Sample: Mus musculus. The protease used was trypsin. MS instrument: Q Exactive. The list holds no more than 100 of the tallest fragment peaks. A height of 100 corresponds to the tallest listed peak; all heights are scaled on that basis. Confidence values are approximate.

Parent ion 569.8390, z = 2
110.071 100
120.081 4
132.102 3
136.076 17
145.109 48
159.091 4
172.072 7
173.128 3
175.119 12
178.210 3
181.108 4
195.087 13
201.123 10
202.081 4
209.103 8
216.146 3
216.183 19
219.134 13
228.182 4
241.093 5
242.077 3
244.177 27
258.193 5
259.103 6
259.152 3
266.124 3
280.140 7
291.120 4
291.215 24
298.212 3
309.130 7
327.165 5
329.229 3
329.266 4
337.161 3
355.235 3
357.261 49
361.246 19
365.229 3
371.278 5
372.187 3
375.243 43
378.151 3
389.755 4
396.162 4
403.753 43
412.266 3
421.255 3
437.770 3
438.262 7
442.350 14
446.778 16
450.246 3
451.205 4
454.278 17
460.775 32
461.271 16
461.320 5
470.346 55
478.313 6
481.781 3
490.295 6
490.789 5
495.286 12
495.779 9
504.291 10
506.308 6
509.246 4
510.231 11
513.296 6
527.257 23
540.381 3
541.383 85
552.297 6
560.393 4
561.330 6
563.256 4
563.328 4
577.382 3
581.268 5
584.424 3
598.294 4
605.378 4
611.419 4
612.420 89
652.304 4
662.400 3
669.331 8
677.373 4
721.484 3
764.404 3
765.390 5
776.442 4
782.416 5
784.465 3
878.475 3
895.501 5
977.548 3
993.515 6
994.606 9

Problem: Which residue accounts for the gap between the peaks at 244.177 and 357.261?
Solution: The distance between the peaks is 113.084, which fits the residue mass of leucine or isoleucine (L/I), 113.084.

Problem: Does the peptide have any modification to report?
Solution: Yes (an iTRAQ 4-plex tag on the N-terminus).

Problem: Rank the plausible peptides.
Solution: (+144.10)-VLIAAHGNSL (prob. 99%)

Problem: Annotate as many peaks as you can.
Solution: 110.071 immonium H, 132.102 y1, 145.109 cleaved tag, 172.072 internal GN, 181.108 internal AH-CO, 195.087 internal HG, 201.123 y2-H2O, 202.081 internal NS, 209.103 internal AH, 216.183 a1, 219.134 y2, 241.093 internal GNS-H2O, 244.177 b1, 259.103 internal GNS, 266.124 internal AHG, 280.140 internal AAH, 298.212 internal LIA, 309.130 internal HGN, 329.266 a2, 337.161 internal AAHG, 357.261 b2, 372.187 y4-H2O, 375.243 b6++, 396.162 internal HGNS, 403.753 b7++, 442.350 a3, 460.775 b8++, 470.346 b3, 495.286 b9-H2O++, 495.779 b9-NH3++, 504.291 b9++, 509.246 y5-H2O, 510.231 y5-NH3, 527.257 y5, 541.383 b4, 561.330 p-NH3++, 581.268 y6-NH3, 584.424 a5, 598.294 y6, 612.420 b5, 652.304 y7-NH3, 669.331 y7, 764.404 y8-H2O, 765.390 y8-NH3, 782.416 y8, 878.475 y9-NH3, 895.501 y9

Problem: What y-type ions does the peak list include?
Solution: y1, y2, y5, y6, y7, y8 and y9.

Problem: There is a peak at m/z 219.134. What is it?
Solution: m/z 219.134 is y2: the last 2 residues (SL), charge 1+.

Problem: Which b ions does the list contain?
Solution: b1, b2, b3, b4, b5, b6, b7, b8 and b9.